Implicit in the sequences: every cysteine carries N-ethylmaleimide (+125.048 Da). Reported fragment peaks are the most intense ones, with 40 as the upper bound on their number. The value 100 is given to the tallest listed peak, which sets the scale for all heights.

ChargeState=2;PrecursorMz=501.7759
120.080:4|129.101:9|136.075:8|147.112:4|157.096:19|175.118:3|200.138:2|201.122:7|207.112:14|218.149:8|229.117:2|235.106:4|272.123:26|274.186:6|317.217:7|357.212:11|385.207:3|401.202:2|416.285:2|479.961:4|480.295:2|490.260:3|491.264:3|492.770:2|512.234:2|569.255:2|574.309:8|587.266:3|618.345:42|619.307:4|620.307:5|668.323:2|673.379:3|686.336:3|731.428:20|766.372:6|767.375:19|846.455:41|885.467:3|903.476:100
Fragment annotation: 147.112 y1, 218.149 y2, 317.217 y3, 416.285 y4, 618.345 y6, 731.428 y7, 846.455 y8, 903.476 y9, 157.096 b2, 272.123 b3, 385.207 b4, 587.266 b6, 686.336 b7, 200.138 y2-H2O, 201.122 y2-NH3, 357.212 y7-H2O^2+, 885.467 y9-H2O, 569.255 b6-H2O, 668.323 b7-H2O, 129.101 a2, 492.770 precursor-H2O^2+, 229.117 DI internal, 401.202 DSVV internal
Best match: VGDIDSVVAK
Confidence: firm, 99%
Modified residues: none | Explained intensity: 76% | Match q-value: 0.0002 | Precursor neutral mass: 1001.537 Da | Peptide ends: one end was not made by the enzyme

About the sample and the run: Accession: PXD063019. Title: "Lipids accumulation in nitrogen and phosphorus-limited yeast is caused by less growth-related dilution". Species listed for the study: Yarrowia lipolytica and Rhodotorula toruloides. Recorded for this sample: strain: IFO0880; material: cells; method: label-free data-dependent acquisition, Orbitrap Fusion Lumos. The digestion used trypsin. Precursors were fragmented using HCD.